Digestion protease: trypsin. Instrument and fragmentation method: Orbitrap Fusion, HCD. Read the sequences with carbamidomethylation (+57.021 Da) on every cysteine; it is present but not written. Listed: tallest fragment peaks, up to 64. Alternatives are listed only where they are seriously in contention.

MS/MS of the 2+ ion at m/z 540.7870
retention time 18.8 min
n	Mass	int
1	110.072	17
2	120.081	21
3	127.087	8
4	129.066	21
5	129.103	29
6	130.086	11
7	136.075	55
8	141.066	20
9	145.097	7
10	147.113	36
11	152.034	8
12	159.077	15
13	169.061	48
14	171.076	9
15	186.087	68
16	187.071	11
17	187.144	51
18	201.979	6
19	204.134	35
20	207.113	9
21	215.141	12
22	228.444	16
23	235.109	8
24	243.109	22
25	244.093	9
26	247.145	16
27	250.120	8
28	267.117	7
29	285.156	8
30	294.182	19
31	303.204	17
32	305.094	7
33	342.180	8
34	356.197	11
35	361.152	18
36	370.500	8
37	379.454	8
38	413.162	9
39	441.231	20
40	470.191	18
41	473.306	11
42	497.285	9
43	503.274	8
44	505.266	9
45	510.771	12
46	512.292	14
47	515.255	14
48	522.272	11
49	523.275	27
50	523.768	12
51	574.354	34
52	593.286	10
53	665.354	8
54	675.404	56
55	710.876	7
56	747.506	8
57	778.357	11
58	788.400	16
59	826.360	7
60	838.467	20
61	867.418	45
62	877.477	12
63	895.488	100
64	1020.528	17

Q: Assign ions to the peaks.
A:
129.103 y1-H2O
130.086 y1-NH3
136.075 imm Y
141.066 internal TG-H2O
147.113 y1
159.077 internal TG
169.061 b2-NH3
186.087 b2
204.134 y2
243.109 b3
303.204 y3
473.306 y5
503.274 y10-H2O^2
574.354 y6
675.404 y7
838.467 y8
877.477 y9-H2O
895.488 y9

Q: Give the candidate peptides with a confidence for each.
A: GQGYTTGLVGK 99%

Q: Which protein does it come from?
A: Steryl-sulfatase (Sts, P15589), residues 123 to 133.

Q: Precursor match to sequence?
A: Computed m/z 540.7878, giving -1.5 ppm error.

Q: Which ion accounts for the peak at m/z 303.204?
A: The ion y3 gives the peak at m/z 303.204; it corresponds to the last 3 residues (VGK), charge 1+.